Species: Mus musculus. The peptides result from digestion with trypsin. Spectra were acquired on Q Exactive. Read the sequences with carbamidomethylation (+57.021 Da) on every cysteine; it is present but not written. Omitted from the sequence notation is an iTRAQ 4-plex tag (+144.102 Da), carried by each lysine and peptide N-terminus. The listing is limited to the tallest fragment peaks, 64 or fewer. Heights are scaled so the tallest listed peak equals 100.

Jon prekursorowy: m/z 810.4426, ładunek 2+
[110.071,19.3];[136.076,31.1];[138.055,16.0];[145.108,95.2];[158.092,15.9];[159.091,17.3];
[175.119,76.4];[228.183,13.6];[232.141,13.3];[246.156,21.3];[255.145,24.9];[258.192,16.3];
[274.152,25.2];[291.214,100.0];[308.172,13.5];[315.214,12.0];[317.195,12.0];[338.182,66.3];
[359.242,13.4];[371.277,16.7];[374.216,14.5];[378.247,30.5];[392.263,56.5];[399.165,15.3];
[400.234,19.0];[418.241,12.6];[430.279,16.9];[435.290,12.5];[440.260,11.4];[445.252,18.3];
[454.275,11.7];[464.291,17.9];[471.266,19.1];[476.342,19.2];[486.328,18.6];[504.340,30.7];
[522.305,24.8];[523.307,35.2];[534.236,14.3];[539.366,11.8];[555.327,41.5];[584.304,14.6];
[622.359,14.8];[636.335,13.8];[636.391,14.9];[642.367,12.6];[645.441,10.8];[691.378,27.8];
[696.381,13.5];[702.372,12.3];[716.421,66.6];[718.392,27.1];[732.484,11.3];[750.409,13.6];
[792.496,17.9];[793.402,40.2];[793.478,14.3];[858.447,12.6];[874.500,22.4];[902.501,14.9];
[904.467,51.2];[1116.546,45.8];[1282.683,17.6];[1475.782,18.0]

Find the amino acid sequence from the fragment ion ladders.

The precursor appears at m/z 810.4426 with charge 2+; its neutral mass is 1618.871 Da.

y ladder from the C-terminus, baseline water + proton = 19.018:
y1 291.214: +272.196 = K(+144.10)
y2 392.263: +101.049 = T
y3 555.327: +163.064 = Y
y4 718.392: +163.065 = Y
y5 904.467: +186.075 = W
y7 1116.546: +212.079 = a gap (could be D + P, in either order)
Delta mass, final y ion to intact peptide (MH+): 503.33 = a gap (could be K(+144.10) + S, after taking off the terminal +144.10, in either order)

b ladder, starting at 1.007 for a proton, read from the N-terminus:
b1 232.141: +231.134 = S with the terminal +144.10
b2 504.340: +272.199 = K(+144.10)
b4 716.421: +212.081 = a gap (could be D + P, in either order)
b5 902.501: +186.080 = W

Together the steps give SK[212.081]WYYTK, with each open stretch written as its mass.

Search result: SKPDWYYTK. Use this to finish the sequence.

PD accounts for the 212.081 gap (calc. 212.080).
Total: 1618.872 Da calculated, 1618.871 Da from the precursor.

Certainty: confident, 99%
Interpreted peaks: [(136.076, "imm(Y)"), (145.108, "intact tag"), (159.091, "imm(W)"), (232.141, "b1+"), (291.214, "y1+"), (392.263, "y2+"), (399.165, "int(PDW)"), (476.342, "a2+"), (486.328, "b2-H2O+"), (504.340, "b2+"), (555.327, "y3+"), (716.421, "b4+"), (718.392, "y4+"), (874.500, "a5+"), (902.501, "b5+"), (904.467, "y5+"), (1116.546, "y7+")]